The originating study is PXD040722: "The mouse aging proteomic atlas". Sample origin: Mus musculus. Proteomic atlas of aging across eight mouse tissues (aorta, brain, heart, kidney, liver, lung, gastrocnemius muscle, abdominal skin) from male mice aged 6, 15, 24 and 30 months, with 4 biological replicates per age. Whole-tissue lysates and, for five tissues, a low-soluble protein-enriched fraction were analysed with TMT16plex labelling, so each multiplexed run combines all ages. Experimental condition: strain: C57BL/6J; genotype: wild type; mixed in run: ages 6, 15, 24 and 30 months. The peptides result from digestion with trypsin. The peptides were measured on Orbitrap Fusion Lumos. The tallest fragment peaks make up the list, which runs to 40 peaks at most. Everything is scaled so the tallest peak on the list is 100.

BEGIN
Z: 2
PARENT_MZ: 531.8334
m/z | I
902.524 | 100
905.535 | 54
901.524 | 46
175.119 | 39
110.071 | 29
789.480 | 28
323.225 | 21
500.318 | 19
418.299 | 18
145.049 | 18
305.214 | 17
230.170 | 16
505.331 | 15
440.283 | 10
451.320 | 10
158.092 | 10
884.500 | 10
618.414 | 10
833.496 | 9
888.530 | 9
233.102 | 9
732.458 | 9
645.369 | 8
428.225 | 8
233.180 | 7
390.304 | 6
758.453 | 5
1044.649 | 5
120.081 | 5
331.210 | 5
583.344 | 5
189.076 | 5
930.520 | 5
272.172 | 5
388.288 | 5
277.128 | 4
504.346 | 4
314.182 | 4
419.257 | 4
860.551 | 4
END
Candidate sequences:
1) (tmtpro)-LSLNGVR 99%
Modifications: a TMTpro tag on the N-terminus
Molecular formula: C40[13C]7H84N12[15N]2O13
Error: +0.4 ppm
Bonds covered: 6 of 6
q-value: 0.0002
Precursor neutral mass: 1061.652 Da
Order not fixed by the main ion series: none
Peak identities: 175.119 is y1, 331.210 is y3, 645.369 is y6, 418.299 is b1, 505.331 is b2, 618.414 is b3, 732.458 is b4, 789.480 is b5, 158.092 is y1-NH3, 314.182 is y3-NH3, 428.225 is y4-NH3, 390.304 is a1, 305.214 is whole tag